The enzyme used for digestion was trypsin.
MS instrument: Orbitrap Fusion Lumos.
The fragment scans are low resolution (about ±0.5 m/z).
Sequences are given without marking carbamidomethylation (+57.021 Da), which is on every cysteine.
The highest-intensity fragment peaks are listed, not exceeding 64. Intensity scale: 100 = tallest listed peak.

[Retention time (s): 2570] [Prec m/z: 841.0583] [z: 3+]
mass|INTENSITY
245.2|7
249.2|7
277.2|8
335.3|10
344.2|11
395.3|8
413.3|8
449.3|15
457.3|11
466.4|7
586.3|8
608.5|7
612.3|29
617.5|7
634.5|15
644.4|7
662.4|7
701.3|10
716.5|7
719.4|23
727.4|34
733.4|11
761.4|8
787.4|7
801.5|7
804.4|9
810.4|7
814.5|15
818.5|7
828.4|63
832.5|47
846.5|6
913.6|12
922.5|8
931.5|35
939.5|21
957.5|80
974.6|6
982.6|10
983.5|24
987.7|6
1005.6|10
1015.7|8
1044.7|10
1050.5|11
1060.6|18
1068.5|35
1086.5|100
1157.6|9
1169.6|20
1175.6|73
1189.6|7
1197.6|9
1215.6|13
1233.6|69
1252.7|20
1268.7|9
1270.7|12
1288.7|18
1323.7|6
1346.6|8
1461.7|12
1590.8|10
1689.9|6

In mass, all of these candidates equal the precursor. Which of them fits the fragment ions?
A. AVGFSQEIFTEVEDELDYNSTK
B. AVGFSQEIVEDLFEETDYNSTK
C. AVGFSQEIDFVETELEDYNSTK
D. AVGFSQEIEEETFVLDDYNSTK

Selected: B, AVGFSQEIVEDLFEETDYNSTK. b and y ion matches: 8 for A, 19 for B, 9 for C and 9 for D.

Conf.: 0.99
What each peak is:
- y3, 335.3
- y4, 449.3
- b9^2, 466.4
- y5, 612.3
- y10^2, 617.5
- b7-H2O, 701.3
- b7, 719.4
- y6, 727.4
- a8, 804.4
- y7-H2O, 810.4
- b8-H2O, 814.5
- y7, 828.4
- b8, 832.5
- b9-H2O, 913.6
- b9, 931.5
- y8-H2O, 939.5
- y8, 957.5
- b10, 1060.6
- y9-H2O, 1068.5
- y9, 1086.5
- b11-H2O, 1157.6
- b11, 1175.6
- y10-H2O, 1215.6
- y10, 1233.6
- b12-H2O, 1270.7
- b12, 1288.7
- y11, 1346.6
- y12, 1461.7
- y13, 1590.8
- y14, 1689.9